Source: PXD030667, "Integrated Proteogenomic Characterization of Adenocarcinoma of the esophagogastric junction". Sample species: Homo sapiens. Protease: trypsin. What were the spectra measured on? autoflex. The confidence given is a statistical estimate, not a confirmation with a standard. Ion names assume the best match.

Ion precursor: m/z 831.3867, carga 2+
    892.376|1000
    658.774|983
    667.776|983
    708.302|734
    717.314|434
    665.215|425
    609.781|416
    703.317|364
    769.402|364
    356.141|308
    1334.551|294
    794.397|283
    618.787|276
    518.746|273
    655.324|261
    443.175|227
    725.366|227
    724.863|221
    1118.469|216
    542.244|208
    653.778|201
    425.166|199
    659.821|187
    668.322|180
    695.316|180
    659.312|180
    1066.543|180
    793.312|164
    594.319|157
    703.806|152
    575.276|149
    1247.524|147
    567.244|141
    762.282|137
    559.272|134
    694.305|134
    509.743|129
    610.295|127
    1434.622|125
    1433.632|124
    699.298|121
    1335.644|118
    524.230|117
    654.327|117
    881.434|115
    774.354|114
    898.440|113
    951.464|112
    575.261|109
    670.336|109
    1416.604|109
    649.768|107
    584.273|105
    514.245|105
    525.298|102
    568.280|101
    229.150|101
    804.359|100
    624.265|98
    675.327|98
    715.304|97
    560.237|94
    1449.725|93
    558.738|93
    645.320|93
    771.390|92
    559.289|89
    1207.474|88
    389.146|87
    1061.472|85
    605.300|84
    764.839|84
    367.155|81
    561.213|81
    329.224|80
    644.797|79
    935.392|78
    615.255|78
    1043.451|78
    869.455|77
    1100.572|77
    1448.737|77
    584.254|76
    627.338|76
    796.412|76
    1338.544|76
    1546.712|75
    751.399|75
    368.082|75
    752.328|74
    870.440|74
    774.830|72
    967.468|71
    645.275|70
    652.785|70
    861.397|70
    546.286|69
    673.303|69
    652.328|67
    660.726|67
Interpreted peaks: 229.150 y2 +LP; 869.455 y8; 368.082 b3 +AES[Phospho]; 665.215 b6 +PAE; 793.312 b7 +K; 892.376 b8 +V; 1118.469 b10 +PE; 1247.524 b11 +E; 624.265 b11(2+); 1334.551 b12 +S; 667.776 b12(2+); 1433.632 b13 +V; 717.314 b13(2+); 1546.712 b14 +L; 655.324 y6-18; 367.155 b4-98; 567.244 b6-98; 794.397 b8-98; 575.276 b11-98(2+); 615.255 b11-18(2+); 618.787 b12-98(2+); 658.774 b12-18(2+); 1335.644 b13-98; 1416.604 b13-17; 668.322 b13-98(2+); 708.302 b13-18(2+); 1448.737 b14-98; 724.863 b14-98(2+); 764.839 b14-18(2+); 443.175 internal PEES; 525.298 internal PAEKV; 542.244 internal PEESV; 725.366 b14-98(2+) iso1
Leading candidate: AES[Phospho]PAEKVPEESVLP [near certain, 99%]
Mods: phosphorylation on S3
Chemical formula: C69H113N16O29P
Monoisotopic mass: 1660.7597 Da
Precursor error: -0.5 ppm
Intensity explained: 52%
From protein: Apoptotic chromatin condensation inducer in the nucleus (ACIN1, Q9UKV3)
Protein positions: 488-502
Taxon: Homo sapiens
Neutral mass: 1660.759 Da